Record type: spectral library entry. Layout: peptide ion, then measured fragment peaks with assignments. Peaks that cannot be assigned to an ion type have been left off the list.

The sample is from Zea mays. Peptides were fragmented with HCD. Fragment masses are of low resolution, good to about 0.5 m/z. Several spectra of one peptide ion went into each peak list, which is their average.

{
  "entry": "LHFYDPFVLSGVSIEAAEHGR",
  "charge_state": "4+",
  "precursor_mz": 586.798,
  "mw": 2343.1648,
  "mz": [136.02, 175.17, 185.25, 232.19, 234.19, 251.21, 285.20, 369.27, 387.39, 398.30, 485.46, 498.36, 510.47, 534.99, 563.45, 569.40, 570.43, 607.09, 640.44, 641.42, 658.40, 663.61, 676.44, 677.41, 751.49, 769.46, 770.45, 773.47, 774.49, 882.53, 883.50, 892.57, 920.53, 921.52, 969.56, 970.54, 1019.60, 1020.58, 1125.61, 1212.64],
  "int": [23, 8, 12, 12, 8, 25, 8, 28, 8, 24, 30, 18, 9, 9, 34, 32, 9, 41, 61, 20, 18, 25, 54, 18, 10, 100, 31, 33, 13, 33, 13, 11, 69, 33, 82, 32, 33, 17, 8, 11],
  "label": ["immonium Y", "y1", "y3 2+", "y2", "b2-NH3", "b2", "y5 2+", "y3", "b6 2+", "b3", "y9 2+", "y4", "b8 2+", "y10 2+", "y11 2+", "y5", "y5 isotope", "y12 2+", "y6", "y6 isotope", "b5-H2O", "y13 2+", "b5", "b5 isotope", "y7-H2O", "y7", "y7 isotope", "b6", "b6 isotope", "y8", "y8 isotope", "y17 2+ or a7", "b7", "b7 isotope", "y9", "y9 isotope", "b8", "b8 isotope", "y11", "y12"]
}
Certainty: 0.99

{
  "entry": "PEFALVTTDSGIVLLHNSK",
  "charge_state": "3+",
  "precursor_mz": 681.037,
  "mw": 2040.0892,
  "mz": [147.23, 199.19, 227.20, 243.21, 348.25, 374.27, 405.93, 445.37, 468.39, 485.38, 486.37, 530.40, 558.41, 598.44, 629.42, 642.58, 657.44, 658.48, 692.91, 711.54, 712.50, 810.61, 811.62, 923.63, 980.68, 1067.70, 1100.64, 1118.67, 1182.75, 1183.75, 1283.79, 1384.86, 1385.87],
  "int": [16, 64, 77, 18, 47, 43, 18, 56, 18, 80, 18, 37, 64, 76, 21, 16, 65, 18, 21, 84, 24, 100, 32, 21, 33, 34, 18, 34, 29, 15, 26, 37, 17],
  "label": ["y1", "a2", "b2", "y4 2+", "y3", "b3", "y7 2+", "b4", "y4-NH3", "y4", "y4 isotope", "a5", "b5", "y5", "a6", "y12 2+", "b6", "b6 isotope", "y13 2+", "y6", "y6 isotope", "y7", "y7 isotope", "y8", "y9", "y10", "b11-H2O", "b11", "y11", "y11 isotope", "y12", "y13", "y13 isotope"]
}
Certainty: 0.99

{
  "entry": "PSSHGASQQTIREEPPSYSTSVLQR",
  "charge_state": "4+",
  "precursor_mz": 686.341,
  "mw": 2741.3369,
  "mz": [135.99, 175.17, 286.20, 303.23, 399.25, 409.23, 416.34, 417.29, 440.87, 503.88, 515.41, 516.42, 536.22, 537.38, 602.47, 603.47, 617.95, 690.63, 703.51, 704.47, 746.17, 755.06, 790.56, 791.55, 803.67, 881.72, 886.73, 895.72, 932.22, 953.65, 954.64, 977.25, 1011.76, 1020.70, 1040.63, 1508.80, 1509.80],
  "int": [42, 10, 4, 8, 5, 5, 25, 8, 5, 22, 21, 5, 11, 4, 40, 12, 5, 6, 27, 9, 9, 100, 31, 14, 26, 6, 51, 43, 4, 9, 6, 13, 9, 5, 7, 10, 6],
  "label": ["immonium Y", "y1", "y2-NH3", "y2", "y3-NH3", "b4", "y3", "y3 isotope", "b9 2+", "b14 3+", "y4", "y4 isotope", "b15 3+", "b6", "y5", "y5 isotope", "y11 2+", "b13 2+", "y6", "y6 isotope", "b14-H2O 2+", "b14 2+", "y7", "y7 isotope", "b15 2+", "y15 2+", "b17-H2O 2+", "b17 2+", "y16 2+", "y8", "y8 isotope", "b18 2+", "b19-H2O 2+", "b19 2+", "y9", "b14", "b14 isotope"]
}
Certainty: 0.99

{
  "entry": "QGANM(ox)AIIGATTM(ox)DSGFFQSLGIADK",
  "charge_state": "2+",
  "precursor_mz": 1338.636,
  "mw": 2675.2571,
  "mz": [147.20, 262.17, 333.21, 354.13, 371.29, 446.30, 501.22, 502.25, 503.32, 504.28, 518.32, 571.27, 572.23, 573.27, 589.33, 616.48, 617.48, 685.41, 702.44, 703.43, 704.41, 798.43, 815.51, 831.46, 978.68, 1182.74, 1269.72, 1270.71, 1384.71, 1385.73, 1861.94, 1862.95],
  "int": [11, 19, 34, 17, 14, 16, 100, 24, 43, 14, 12, 11, 71, 27, 16, 20, 10, 44, 15, 35, 11, 12, 13, 12, 18, 12, 22, 15, 15, 11, 18, 24],
  "label": ["y1", "y2", "y3", "b4-NH3", "b4", "y4", "b5-NH3", "b5-NH3 isotope", "y5", "y5 isotope", "b5", "b6-H2O", "b6-NH3", "b6-NH3 isotope", "b6", "y6", "y6 isotope", "b7-NH3 or y7-H2O", "b7", "y7", "y7 isotope", "b8-NH3", "b8", "y8", "y9", "y11", "y12", "y12 isotope", "y13", "y13 isotope", "y18", "y18 isotope"]
}
Certainty: 0.99